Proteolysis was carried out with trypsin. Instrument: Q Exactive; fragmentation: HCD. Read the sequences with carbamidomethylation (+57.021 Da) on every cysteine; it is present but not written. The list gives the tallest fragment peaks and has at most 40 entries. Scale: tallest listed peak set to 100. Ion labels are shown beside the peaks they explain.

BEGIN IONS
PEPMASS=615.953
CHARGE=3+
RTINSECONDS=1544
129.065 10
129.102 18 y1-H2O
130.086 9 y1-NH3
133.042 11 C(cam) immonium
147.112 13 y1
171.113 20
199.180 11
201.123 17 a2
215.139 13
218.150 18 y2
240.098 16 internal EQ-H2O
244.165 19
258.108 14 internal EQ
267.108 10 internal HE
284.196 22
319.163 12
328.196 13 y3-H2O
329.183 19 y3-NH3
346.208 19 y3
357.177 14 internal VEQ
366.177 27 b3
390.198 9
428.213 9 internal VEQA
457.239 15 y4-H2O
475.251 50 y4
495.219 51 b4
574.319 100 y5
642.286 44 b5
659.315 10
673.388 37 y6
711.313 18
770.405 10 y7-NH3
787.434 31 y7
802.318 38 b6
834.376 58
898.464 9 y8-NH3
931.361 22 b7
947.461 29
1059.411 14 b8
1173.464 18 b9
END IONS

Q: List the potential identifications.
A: DIHEFCEQNVVEQAK
Chance of being right: 0.99

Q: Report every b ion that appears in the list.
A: b3, b4, b5, b6, b7, b8 and b9.

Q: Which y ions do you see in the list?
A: y1, y2, y3, y4, y5, y6 and y7.